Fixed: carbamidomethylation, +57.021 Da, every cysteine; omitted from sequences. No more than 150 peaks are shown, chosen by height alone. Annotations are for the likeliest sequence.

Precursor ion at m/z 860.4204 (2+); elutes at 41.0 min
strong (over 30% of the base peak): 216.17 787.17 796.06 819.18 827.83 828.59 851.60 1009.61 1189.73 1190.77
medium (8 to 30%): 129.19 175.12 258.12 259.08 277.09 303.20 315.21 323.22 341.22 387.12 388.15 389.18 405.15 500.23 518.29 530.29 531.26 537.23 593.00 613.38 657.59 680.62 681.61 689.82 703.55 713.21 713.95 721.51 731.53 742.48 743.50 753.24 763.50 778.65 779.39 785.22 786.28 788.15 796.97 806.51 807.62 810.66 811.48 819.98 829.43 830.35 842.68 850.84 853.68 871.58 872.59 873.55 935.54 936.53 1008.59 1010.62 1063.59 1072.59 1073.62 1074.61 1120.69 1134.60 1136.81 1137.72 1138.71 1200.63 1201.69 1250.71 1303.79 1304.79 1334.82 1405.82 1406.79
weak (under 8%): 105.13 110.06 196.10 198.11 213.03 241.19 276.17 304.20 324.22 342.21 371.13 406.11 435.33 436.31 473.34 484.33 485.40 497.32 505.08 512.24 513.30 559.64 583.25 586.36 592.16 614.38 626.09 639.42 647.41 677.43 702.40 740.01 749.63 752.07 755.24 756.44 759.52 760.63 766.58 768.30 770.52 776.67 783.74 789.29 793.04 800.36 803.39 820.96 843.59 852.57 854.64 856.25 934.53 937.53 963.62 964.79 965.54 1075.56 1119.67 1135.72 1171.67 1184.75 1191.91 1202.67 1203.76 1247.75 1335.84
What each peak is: {"175.12": "y(1)", "198.11": "b(2)-H2O", "216.17": "b(2)", "303.20": "y(2)", "315.21": "b(3)", "473.34": "b(5)", "586.36": "b(6)", "639.42": "b(7)-H2O", "703.55": "y(12)^2", "806.51": "y(6)", "807.62": "y(6) isotope", "851.60": "parent-H2O^2", "934.53": "y(7)", "1063.59": "y(8)", "1134.60": "y(9)", "1135.72": "y(9) isotope", "1247.75": "y(10)", "1334.82": "y(11)", "1335.84": "y(11) isotope", "1405.82": "y(12)", "1406.79": "y(12) isotope"}
Interpretation: SQVASLAEQMEKDQR
Conf.: fairly high
Modified residues: none
Elemental formula: C69H118N22O27S
Mass error: +0.3 ppm
Explained intensity: 14%
Bond coverage: 10 of 14
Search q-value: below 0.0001
Source protein: Uncharacterized protein (TGME49_244470, S8GFE9)
Residues: 1227-1241
Precursor neutral mass: 1718.826 Da

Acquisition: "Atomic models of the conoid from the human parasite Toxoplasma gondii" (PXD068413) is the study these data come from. organism=Toxoplasma gondii. Protease for the digest: trypsin. Mass spectrometer used: Orbitrap Eclipse. Fragment masses are of low resolution, good to about 0.5 m/z.